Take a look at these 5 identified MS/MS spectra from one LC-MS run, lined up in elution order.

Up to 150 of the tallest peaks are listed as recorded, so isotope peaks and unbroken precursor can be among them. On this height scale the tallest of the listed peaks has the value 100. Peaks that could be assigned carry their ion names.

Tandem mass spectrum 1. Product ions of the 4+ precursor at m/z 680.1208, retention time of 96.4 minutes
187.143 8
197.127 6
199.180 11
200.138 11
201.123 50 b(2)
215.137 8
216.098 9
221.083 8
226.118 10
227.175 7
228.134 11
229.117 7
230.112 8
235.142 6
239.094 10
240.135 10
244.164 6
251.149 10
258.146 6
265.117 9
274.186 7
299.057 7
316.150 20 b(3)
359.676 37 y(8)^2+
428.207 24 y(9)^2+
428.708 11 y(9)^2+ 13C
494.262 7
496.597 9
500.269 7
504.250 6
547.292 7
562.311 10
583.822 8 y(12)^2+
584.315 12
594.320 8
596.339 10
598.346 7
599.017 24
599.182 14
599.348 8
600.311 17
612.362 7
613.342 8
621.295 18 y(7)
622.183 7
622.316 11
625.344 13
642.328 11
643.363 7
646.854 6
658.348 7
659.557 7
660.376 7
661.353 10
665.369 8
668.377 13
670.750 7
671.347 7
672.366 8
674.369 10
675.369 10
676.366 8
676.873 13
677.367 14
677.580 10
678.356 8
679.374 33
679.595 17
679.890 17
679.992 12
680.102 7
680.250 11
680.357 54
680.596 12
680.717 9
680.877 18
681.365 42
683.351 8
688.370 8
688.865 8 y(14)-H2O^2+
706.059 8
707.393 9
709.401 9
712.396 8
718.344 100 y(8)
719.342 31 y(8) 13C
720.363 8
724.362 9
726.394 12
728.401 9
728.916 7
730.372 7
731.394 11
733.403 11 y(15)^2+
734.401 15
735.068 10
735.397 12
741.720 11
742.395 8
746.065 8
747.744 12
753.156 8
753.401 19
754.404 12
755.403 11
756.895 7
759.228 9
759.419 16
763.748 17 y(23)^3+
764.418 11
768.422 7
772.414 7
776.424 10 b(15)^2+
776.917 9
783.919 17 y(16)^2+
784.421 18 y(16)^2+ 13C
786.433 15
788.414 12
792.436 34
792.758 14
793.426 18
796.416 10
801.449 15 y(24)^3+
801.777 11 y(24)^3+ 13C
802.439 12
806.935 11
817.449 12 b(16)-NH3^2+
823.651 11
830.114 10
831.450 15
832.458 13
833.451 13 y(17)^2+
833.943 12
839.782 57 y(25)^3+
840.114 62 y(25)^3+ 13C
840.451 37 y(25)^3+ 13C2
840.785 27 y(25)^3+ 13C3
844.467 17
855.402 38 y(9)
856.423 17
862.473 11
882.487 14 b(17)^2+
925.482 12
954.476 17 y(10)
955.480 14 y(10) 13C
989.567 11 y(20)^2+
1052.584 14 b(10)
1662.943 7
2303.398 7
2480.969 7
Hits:
1) TVDLSSHLAKVTAEVVLVHPGGGSTSR [0.90]
Backbone bonds with an ion: 12 of 26
Order not shown by the fragments: T1-V2, S5-H7, L8-K10, A13-V15, V16-L17, G21-R27

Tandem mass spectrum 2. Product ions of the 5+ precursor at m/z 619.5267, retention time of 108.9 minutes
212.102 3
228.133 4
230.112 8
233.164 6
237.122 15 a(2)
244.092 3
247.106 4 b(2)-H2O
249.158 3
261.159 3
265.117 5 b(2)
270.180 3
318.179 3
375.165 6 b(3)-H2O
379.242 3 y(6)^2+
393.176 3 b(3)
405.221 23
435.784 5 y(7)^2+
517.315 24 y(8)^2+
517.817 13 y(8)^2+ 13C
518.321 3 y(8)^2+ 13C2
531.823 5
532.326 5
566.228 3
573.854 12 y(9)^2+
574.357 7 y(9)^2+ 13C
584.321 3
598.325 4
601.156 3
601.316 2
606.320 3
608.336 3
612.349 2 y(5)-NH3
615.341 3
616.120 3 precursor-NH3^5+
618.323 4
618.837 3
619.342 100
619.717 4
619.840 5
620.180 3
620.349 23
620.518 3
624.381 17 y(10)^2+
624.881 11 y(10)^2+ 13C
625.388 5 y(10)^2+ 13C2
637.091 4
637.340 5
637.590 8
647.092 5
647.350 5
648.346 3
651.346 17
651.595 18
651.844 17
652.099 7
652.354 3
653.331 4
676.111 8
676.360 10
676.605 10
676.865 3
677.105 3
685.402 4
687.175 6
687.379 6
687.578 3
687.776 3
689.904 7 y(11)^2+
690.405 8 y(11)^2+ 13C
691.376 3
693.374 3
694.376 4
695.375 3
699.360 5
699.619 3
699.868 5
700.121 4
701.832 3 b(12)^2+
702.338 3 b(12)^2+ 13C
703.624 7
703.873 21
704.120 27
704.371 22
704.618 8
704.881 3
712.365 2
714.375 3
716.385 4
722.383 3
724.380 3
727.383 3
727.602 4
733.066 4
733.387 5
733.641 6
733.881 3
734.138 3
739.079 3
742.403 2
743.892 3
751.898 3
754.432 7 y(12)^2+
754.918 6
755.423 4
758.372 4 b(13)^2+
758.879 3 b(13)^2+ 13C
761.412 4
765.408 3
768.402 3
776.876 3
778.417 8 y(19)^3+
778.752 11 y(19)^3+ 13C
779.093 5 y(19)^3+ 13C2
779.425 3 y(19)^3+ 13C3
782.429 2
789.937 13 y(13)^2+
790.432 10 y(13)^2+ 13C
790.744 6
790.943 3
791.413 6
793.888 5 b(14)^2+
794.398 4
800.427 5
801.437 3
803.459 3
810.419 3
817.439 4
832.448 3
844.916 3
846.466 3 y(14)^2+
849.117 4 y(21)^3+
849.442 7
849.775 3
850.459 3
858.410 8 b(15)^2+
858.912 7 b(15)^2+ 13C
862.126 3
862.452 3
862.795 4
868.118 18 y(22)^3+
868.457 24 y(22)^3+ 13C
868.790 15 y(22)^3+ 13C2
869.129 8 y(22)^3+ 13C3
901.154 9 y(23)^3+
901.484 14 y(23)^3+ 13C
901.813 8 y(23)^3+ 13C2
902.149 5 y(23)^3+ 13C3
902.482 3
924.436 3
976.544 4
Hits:
1) YTQVGPDHNRSFIAEMTIYIKQLGRR [0.99]
Backbone bonds with an ion: 14 of 25
Order not shown by the fragments: Y1-T2, P6-D7, H8-F12, K21-R26

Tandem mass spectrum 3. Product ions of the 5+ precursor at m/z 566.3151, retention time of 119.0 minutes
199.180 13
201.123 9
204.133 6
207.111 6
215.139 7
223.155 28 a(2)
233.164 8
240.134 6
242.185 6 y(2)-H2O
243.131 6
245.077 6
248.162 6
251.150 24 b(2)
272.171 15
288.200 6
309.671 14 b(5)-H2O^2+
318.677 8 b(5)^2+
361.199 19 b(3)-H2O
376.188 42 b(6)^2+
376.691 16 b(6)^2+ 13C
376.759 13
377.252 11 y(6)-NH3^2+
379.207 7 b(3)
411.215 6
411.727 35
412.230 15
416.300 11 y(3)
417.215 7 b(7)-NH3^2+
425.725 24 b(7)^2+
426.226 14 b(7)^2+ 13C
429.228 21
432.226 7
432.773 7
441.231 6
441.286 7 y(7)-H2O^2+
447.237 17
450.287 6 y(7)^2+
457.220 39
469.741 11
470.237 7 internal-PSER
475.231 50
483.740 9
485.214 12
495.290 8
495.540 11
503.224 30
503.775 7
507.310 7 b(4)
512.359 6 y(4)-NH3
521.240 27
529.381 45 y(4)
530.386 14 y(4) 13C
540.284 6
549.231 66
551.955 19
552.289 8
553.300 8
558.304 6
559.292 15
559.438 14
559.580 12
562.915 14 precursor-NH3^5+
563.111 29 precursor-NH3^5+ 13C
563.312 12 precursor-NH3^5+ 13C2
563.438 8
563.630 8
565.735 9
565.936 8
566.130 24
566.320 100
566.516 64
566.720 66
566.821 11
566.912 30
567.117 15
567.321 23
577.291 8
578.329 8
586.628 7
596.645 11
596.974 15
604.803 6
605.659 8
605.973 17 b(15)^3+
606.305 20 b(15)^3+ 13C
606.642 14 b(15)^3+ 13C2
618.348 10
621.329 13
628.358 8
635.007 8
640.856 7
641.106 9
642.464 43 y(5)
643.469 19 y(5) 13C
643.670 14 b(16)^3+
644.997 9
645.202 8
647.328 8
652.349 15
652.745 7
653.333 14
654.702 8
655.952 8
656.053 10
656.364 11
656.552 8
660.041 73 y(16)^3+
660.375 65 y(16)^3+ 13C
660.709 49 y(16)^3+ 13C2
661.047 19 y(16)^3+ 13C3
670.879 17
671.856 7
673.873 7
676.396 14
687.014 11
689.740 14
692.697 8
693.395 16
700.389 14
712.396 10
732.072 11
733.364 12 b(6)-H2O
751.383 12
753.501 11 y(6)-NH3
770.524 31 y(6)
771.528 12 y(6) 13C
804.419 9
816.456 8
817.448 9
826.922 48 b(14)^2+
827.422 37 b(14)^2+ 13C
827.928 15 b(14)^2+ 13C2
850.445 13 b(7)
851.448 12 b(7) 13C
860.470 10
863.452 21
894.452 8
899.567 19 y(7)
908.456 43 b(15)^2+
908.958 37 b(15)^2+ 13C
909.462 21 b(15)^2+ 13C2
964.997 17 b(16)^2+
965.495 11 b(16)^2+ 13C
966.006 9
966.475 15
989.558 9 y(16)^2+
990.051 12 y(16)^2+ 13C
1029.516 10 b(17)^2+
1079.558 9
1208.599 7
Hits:
1) HIQKEDVPSERYLGYLEQLLRLK [0.99]
Backbone bonds with an ion: 13 of 22
Order not shown by the fragments: H1-I2, P8-G14, R21-K23

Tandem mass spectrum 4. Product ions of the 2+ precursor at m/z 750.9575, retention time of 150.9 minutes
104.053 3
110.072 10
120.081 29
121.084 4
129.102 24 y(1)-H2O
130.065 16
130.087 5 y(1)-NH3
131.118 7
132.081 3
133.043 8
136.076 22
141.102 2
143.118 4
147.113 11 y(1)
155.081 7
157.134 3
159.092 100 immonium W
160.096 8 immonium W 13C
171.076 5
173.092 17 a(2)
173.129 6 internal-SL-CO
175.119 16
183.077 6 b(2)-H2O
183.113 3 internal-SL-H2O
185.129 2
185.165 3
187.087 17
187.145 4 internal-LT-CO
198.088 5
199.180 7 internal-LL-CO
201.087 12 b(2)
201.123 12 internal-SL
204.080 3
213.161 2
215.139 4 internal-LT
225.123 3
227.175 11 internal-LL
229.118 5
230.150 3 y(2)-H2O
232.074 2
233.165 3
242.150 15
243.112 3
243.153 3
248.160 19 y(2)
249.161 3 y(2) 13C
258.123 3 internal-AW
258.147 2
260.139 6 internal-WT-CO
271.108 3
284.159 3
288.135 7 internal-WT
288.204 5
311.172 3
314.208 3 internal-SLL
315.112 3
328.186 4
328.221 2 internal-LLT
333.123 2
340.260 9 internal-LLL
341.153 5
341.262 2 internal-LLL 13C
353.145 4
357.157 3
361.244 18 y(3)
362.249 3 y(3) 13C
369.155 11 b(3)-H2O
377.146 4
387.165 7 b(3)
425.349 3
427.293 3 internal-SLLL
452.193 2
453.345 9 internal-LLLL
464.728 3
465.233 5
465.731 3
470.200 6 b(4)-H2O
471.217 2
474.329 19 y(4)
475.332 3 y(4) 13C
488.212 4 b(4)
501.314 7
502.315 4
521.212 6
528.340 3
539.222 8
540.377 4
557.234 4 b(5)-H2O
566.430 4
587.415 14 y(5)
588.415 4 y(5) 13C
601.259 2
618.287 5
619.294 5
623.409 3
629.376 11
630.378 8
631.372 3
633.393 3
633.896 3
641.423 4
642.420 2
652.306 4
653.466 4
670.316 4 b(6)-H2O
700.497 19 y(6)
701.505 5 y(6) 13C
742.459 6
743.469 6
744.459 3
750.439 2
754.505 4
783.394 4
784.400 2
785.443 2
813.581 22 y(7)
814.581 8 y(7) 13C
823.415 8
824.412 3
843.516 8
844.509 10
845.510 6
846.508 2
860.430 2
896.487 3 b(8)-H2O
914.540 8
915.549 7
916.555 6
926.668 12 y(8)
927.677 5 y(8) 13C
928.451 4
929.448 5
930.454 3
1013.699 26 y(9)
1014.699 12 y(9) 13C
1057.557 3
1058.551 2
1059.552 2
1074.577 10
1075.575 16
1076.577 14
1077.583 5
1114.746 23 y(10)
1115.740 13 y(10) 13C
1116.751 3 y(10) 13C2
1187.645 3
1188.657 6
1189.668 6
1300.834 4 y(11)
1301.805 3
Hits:
1) EAWTSLLLLLLTK [0.99]
Backbone bonds with an ion: 11 of 12
Order not shown by the fragments: E1-A2
Probable second peptide in the scan: IQFNDLQSLLC(+57.02)ATLQNVLR (3+, m/z 749.41): y(1) 175.119, b(2) 242.150, y(2) 288.204, y(4) 501.314, b(5) 618.287, y(5) 629.376, y(6) 742.459, y(8) 914.540, b(9) 1059.552, y(9) 1074.577

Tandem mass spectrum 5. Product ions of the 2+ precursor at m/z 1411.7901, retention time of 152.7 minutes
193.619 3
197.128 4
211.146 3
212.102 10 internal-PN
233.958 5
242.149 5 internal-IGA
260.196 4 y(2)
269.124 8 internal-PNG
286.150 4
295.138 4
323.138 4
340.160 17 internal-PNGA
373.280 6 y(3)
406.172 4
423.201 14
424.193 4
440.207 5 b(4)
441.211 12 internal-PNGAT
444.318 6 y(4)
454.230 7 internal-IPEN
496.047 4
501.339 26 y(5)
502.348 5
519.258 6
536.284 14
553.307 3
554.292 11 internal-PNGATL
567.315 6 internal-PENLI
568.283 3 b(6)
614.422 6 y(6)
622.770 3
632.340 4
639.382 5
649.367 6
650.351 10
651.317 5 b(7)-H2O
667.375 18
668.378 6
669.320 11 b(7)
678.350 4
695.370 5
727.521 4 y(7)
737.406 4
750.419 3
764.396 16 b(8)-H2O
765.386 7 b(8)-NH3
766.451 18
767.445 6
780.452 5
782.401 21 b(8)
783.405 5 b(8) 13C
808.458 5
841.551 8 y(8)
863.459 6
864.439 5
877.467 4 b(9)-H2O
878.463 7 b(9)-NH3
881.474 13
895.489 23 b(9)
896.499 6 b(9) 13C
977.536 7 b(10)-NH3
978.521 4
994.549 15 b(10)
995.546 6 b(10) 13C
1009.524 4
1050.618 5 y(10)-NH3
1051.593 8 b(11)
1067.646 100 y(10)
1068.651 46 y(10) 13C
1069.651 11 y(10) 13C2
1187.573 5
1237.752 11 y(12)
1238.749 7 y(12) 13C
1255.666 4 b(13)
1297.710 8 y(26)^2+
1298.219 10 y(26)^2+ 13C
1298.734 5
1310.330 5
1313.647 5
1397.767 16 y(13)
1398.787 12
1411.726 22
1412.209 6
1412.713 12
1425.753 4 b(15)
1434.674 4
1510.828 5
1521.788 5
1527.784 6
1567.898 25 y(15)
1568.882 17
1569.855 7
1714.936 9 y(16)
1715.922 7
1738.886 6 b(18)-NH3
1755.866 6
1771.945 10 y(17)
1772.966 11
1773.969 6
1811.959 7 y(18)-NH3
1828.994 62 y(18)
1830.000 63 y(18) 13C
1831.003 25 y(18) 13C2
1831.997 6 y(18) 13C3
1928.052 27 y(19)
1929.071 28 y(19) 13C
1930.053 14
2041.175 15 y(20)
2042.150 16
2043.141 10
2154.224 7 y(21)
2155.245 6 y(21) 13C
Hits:
1) DIPNGATLLVGGFGLC(+57.02)GIPENLIGALLK [0.90]
Backbone bonds with an ion: 20 of 27
Order not shown by the fragments: D1-I2, P3-N4, G5-A6, G14-L15, G17-I18, P19-E20, L27-K28

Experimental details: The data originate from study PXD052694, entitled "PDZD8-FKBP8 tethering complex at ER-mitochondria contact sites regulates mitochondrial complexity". The sample comes from Mus musculus. The sample: strain: Neuro2a; material: cells; genotype: Pdzd8-V5-TurboID knock-in; treatment: biotin; dose: 50 µM; time: 30 min; medium: DMEM complete; extract: streptavidin-enriched biotinylated peptides. Enzymatic digestion was performed using trypsin. Instrument: Q Exactive.